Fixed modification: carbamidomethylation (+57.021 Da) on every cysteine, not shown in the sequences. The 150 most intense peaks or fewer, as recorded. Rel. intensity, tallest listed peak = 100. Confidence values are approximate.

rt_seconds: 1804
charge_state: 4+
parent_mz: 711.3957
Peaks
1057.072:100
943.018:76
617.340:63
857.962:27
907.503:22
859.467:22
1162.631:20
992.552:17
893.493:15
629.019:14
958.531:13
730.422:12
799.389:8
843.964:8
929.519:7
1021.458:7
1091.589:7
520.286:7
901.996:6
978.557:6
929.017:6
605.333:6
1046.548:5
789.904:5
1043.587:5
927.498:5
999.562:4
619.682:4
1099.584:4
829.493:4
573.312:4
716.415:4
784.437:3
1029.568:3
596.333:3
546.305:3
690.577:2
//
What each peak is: 520.286 (y4), 617.340 (y5 +P), 730.422 (y6 +I), 859.467 (y7 +E), 958.531 (y8 +V), 1029.568 (y9 +A), 901.996 (y17++), 799.389 (b7), 927.498 (b8 +K), 784.437 (b15++), 857.962 (b16++ +F), 907.503 (b17++ +V), 605.333 (b17+++), 943.018 (b18++ +A), 629.019 (b18+++), 992.552 (b19++ +V), 1057.072 (b20++ +E), 893.493 (y17-NH3++)
Ranked matches:
1. DARVEVEKIIGRGSGFVAVEIPFTPR (0.90)
Formula: C128H208N36O37 | Mass error: +1.3 ppm | Share of listed intensity explained: 80% | Cleavages seen: 11 of 25 | Organism: Arabidopsis thaliana | Precursor neutral mass: 2841.554 Da | Residues whose order the peaks leave open: D1-E7, I10-G15, F23-R26

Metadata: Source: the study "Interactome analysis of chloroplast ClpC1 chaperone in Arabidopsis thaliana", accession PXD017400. Sampled organism(s): Arabidopsis thaliana. Conditions of this sample: material: rosette leaf, StrepTactin affinity eluate. The digesting enzyme was trypsin. What were the spectra measured on? Q Exactive.